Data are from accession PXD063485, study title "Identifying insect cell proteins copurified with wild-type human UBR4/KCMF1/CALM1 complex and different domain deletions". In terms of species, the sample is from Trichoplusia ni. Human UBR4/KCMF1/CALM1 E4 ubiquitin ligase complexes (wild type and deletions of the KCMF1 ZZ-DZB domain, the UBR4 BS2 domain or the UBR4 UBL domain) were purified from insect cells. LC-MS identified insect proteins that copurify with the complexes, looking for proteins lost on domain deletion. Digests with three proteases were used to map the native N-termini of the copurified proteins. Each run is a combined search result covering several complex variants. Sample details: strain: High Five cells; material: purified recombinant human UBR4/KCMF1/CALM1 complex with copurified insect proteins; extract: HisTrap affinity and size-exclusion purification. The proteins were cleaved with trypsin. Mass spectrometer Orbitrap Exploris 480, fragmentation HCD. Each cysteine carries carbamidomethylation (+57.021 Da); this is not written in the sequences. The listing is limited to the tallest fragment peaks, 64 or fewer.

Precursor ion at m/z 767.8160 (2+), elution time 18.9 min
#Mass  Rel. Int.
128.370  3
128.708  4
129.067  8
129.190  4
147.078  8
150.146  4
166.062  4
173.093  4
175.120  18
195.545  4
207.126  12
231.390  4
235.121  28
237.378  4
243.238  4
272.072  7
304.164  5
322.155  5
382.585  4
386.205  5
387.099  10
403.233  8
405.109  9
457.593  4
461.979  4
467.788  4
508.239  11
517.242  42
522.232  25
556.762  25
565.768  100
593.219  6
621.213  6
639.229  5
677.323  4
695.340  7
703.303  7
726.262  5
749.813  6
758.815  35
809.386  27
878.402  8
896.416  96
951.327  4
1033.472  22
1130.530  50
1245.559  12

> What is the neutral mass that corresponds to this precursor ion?
Using (m/z − 1.00728) × 2, the mass is 1533.617 Da.

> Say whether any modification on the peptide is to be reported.
No, nothing to report.

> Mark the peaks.
175.120 (y1), 304.164 (y2), 403.233 (y3), 695.340 (y5), 809.386 (y6), 896.416 (y7), 1033.472 (y8), 517.242 (y8^2), 1130.530 (y9), 565.768 (y9^2), 1245.559 (y10), 703.303 (y11^2), 405.109 (b3), 639.229 (b5), 726.262 (b6), 386.205 (y3-NH3), 677.323 (y5-H2O), 878.402 (y7-H2O), 508.239 (y8-H2O^2), 556.762 (y9-H2O^2), 272.072 (b2-H2O), 387.099 (b3-H2O), 621.213 (b5-H2O), 951.327 (b8-H2O), 758.815 (precursor-H2O^2), 207.126 (internal-PH-CO), 235.121 (internal-PH), 322.155 (internal-PHS)

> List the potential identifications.
  ECDPHSNEYVER [99%]

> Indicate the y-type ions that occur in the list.
y1, y2, y3, y5, y6, y7, y8, y9, y10 and y11.

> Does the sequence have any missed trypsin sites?
The peptide contains none.

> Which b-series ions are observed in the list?
b3, b5 and b6.